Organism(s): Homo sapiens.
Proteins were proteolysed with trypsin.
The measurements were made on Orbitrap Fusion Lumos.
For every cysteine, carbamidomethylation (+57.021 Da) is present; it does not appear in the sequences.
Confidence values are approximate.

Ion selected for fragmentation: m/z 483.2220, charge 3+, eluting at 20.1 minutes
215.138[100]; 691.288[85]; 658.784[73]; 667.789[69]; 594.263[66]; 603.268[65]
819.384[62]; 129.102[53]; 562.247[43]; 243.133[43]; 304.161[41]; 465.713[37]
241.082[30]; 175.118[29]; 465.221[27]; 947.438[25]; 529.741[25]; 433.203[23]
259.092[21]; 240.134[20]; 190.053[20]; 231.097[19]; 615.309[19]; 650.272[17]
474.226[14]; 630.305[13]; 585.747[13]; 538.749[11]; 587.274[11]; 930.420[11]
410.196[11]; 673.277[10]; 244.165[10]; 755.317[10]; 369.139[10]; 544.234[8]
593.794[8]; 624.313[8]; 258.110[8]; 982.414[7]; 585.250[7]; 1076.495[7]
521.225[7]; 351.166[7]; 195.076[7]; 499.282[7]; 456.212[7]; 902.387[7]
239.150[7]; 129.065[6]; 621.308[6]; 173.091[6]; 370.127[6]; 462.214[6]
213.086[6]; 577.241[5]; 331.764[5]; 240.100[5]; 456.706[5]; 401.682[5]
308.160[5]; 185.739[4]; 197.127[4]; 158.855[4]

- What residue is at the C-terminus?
  The residue is arginine (R).

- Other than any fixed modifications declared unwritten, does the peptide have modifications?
  No modification to report.

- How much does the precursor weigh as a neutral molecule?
  Subtract 1.00728 from the m/z and multiply the result by 3: 1446.644 Da.

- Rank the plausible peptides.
  LEEEQKEEEER
Conf.: almost certain, 99%
Next best: none found

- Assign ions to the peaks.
  175.118 y1
215.138 a2
231.097 internal-EE-CO
240.100 internal-EQ-H2O
241.082 internal-EE-H2O
243.133 b2
258.110 internal-EQ
259.092 internal-EE
304.161 y2
401.682 y6-NH3++
410.196 y6++
433.203 y3
465.221 y7-H2O++
465.713 y7-NH3++
474.226 y7++
529.741 y8-H2O++
538.749 y8++
544.234 y4-H2O
562.247 y4
594.263 y9-H2O++
603.268 y9++
658.784 y10-H2O++
667.789 y10++
673.277 y5-H2O
691.288 y5
819.384 y6
930.420 y7-NH3
947.438 y7
1076.495 y8

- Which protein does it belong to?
  DDRGK domain-containing protein 1 (DDRGK1, Q96HY6), residues 165 to 175.

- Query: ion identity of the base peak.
  The identity of the m/z 215.138 peak is a2: the first 2 residues (LE), charge 1+, minus CO.

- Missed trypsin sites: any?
  n = 1; after K6.

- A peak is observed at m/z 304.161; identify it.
  The signal at m/z 304.161 is annotated y2: the last 2 residues (ER), charge 1+.